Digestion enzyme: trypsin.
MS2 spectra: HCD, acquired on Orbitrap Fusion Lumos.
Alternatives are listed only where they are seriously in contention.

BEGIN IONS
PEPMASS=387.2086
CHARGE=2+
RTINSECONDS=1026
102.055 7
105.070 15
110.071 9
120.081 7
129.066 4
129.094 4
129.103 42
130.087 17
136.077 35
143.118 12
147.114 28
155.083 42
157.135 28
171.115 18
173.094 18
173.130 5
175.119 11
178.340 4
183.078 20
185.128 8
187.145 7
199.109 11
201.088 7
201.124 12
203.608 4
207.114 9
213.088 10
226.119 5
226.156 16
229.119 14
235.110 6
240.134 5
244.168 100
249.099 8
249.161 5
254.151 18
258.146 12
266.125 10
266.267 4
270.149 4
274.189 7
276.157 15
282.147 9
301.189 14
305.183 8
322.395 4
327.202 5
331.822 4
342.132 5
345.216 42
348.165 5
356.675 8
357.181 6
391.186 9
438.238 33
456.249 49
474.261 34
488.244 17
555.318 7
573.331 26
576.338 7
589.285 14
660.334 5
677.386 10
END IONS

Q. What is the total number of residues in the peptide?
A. Peptide length = 7 residues.

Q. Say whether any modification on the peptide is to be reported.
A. No.

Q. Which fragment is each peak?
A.
147.114	y1 +K
244.168	y2 +P
345.216	y3 +T
474.261	y4 +E
573.331	y5 +V
201.088	b2 +EA
129.103	y1-H2O
130.087	y1-NH3
226.156	y2-H2O
327.202	y3-H2O
456.249	y4-H2O
229.119	y4-NH3²⁺
555.318	y5-H2O
183.078	b2-H2O
282.147	b3-H2O
102.055	a1
173.094	a2
143.118	int. AV-CO
171.115	int. AV
199.109	int. TP

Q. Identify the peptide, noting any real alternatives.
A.
#1 EAVETPK, 98%

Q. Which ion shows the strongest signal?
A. The peak at m/z 244.168 comes from y2, that is, the last 2 residues (PK), charge 1+.